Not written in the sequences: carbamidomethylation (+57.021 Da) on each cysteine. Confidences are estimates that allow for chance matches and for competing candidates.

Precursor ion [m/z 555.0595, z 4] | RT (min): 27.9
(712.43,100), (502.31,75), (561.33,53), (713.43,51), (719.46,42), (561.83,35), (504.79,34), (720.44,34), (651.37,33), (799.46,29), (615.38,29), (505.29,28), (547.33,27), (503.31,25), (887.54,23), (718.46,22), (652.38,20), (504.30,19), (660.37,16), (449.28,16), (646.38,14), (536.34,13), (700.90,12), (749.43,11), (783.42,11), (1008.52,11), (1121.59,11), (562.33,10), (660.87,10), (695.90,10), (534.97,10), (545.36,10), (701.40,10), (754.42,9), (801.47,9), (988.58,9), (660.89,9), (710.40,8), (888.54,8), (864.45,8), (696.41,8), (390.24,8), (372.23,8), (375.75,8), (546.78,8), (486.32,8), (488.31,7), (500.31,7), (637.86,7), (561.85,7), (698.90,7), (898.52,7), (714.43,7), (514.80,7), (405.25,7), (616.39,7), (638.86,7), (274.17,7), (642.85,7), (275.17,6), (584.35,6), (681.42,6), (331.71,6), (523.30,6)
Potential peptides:
1) KTQGPRDPQLPTVSPLPRVM | 99%
Modifications: none; Elemental formula: C97H165N29O28S; Monoisotopic mass: 2216.2100 Da; Mass error: -0.5 ppm; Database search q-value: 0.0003; Protein's organism: Homo sapiens; Neutral mass: 2216.209 Da; Peptide ends: one end was not made by the enzyme; Order not shown by the fragments: K1-D7, P8-Q9, R18-M20
Marked peaks:
  405.25 y3
  500.31 y9^2
  502.31 y4
  503.31 y4 isotope
  504.79 b9^2
  534.97 b15^3
  561.33 b10^2
  615.38 y5
  616.39 y5 isotope
  651.37 b6-17 or b12-18^2
  660.37 b12^2 or y12-18^2
  700.90 b13-18^2
  712.43 y6
  713.43 y6 isotope
  783.42 b7
  799.46 y7
  898.52 y8
  1008.52 b9
  1121.59 b10

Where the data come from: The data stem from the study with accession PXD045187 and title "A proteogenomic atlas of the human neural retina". Sample species: Homo sapiens. Retina homogenised, reduced/alkylated, in-solution digestion with trypsin, chymotrypsin or LysC+AspN; Evosep One C18 (30 samples/day), timsTOF Pro 2, positive mode dda-PASEF. Recorded for this sample: material: neural retina; clinical group: healthy (no visual impairment). Proteolytic enzyme: chymotrypsin. Acquisition was done on timsTOF Pro 2. MS2 resolution: low (0.5 m/z tolerance).